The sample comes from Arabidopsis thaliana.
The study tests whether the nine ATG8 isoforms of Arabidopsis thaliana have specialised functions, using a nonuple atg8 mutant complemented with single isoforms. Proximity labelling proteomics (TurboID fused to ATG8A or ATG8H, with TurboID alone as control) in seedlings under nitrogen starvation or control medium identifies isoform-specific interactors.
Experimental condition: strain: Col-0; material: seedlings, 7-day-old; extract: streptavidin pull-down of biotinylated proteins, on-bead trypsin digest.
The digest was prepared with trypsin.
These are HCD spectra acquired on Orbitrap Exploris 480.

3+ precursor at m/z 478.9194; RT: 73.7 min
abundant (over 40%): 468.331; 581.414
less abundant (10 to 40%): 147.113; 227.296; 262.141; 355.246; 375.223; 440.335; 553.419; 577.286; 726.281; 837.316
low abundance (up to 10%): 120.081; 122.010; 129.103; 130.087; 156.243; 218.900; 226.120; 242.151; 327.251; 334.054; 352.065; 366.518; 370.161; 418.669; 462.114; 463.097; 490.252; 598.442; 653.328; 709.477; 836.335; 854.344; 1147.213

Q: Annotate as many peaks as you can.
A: y1 +K (147.113) | y2 +D (262.141) | y3 +L (375.223) | y4 +D (490.252) | y5 +S (577.286) | y6 +C[+45.9877] (726.281) | y7 +Q (854.344) | b3 +RVV (355.246) | b4 +L (468.331) | b5 +L (581.414) | b6 +Q (709.477) | y1-H2O (129.103) | y1-NH3 (130.087) | y7-H2O (836.335) | y7-NH3 (837.316) | y7-H2O 2+ (418.669) | a3 (327.251) | a4 (440.335) | a5 (553.419) | internal-LQ (242.151) | internal-C[+45.9877]SD-H2O (334.054) | internal-C[+45.9877]SD (352.065)

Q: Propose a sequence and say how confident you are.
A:
1) RVVLLQC[+45.9877]SDLDK (0.99)

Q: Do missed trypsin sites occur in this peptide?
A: Total missed: 1 (after R1).

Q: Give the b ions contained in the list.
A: b3, b4, b5 and b6.